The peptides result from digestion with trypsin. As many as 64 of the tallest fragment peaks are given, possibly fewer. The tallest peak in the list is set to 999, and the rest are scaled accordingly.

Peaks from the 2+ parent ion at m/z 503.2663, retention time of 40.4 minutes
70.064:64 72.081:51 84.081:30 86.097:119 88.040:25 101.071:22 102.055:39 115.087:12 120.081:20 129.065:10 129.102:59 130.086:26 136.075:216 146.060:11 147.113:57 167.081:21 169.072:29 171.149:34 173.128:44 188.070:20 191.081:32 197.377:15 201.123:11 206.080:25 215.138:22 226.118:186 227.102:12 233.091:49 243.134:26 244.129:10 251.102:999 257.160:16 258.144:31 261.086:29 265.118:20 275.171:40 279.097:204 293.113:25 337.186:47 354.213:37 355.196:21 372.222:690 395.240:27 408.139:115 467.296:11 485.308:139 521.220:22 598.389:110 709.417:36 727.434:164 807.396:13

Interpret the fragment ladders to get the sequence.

The neutral mass is 1004.518 Da for the 2+ precursor at m/z 503.2663.

y series | from C-terminus | start H2O + H+ (19.018):
y1 147.113: +128.095 = K
y2 275.171: +128.058 = Q
y3 372.222: +97.051 = P
y4 485.308: +113.086 = L/I
y5 598.389: +113.081 = L/I
y6 727.434: +129.045 = E
MH+ - last y ion: 278.09 = a gap that may be D + Y, or F + M, or M + M(+15.99) (this step gives no order)

The b series is read from the N-terminus and starts from a proton (1.007):
b2 279.097: +278.090 = a gap that may be D + Y, or F + M, or M + M(+15.99) (this step gives no order)
b3 408.139: +129.042 = E
b4 521.220: +113.081 = L/I

Partial sequence: (278.090 Da)ELLPQK. L is written for L/I.

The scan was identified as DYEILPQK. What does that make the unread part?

- DY: calculated 278.090, observed 278.090
Total: 1004.518 Da calculated, 1004.518 Da from the precursor.

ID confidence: secure, 99%
Peak identities: Imm-P = 70.064, Imm-K-NH3 = 84.081, Imm-L/I = 86.097, a1 = 88.040, Imm-Q = 101.071, Imm-E = 102.055, y1-H2O = 129.102, y1-NH3 = 130.086, Imm-Y = 136.075, y1 = 147.113, internal-EI-CO = 215.138, internal-PQ = 226.118, internal-EI = 243.134, a2 = 251.102, y2-H2O = 257.160, y2-NH3 = 258.144, b2-H2O = 261.086, internal-YE-CO = 265.118, y2 = 275.171, b2 = 279.097, internal-YE = 293.113, y3-H2O = 354.213, y3-NH3 = 355.196, y3 = 372.222, b3 = 408.139, y4-H2O = 467.296, y4 = 485.308, b4 = 521.220, y5 = 598.389, y6-H2O = 709.417, y6 = 727.434